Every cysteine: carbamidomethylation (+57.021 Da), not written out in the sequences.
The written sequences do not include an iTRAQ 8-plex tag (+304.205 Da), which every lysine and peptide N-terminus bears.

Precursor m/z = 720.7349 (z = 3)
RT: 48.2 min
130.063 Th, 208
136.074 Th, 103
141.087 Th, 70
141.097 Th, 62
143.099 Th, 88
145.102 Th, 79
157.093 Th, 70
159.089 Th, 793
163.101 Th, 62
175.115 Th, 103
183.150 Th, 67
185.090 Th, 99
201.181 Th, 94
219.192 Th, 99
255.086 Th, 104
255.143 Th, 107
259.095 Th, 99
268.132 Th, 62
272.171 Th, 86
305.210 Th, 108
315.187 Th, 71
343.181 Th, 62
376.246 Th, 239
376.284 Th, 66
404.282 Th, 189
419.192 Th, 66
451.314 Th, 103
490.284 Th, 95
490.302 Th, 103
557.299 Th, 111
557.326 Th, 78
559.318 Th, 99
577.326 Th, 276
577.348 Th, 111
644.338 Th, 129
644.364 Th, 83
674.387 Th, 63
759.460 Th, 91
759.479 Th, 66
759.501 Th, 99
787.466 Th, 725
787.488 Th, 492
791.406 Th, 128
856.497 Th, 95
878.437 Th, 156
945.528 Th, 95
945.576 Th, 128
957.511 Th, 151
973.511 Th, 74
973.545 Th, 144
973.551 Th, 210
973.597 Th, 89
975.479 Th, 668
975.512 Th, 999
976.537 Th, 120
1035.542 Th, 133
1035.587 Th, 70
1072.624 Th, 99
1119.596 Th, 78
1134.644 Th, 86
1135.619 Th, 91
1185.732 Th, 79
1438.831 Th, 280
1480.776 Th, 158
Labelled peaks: 159.089 (imm. W), 787.466 (b5), 975.479 (y9), 577.326 (b3), 376.246 (b1), 878.437 (y8), 973.545 (b6), 644.338 (y6), 791.406 (y7), 557.299 (y5), 255.143 (y2-NH3), 559.318 (b3-H2O), 1072.624 (b7), 490.284 (b2), 272.171 (y2), 419.192 (internal-PSFS), 674.387 (b4)
Hits:
#1 ANSPLWVLPSFSPTSPR (prob. 0.99)
Mods: only the fixed ones; Elemental formula: C93[13C]7H154N25[15N]O27; Calculated mass: 2159.1682 Da; Intensity explained: 39%; Bond coverage: 13 of 16; Observed mass: 2159.183 Da; Order taken from the database: P13-S15, P16-R17

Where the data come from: The sample was prepared from Arachis hypogaea. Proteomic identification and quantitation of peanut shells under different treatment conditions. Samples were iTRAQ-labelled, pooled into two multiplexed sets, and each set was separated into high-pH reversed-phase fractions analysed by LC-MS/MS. The sample: run type: fraction series; material: shell; extract: high-pH reversed-phase peptide fraction; itraq channels: mixed treatment conditions. The proteins were cleaved with trypsin. Instrument for these spectra: TripleTOF 5600.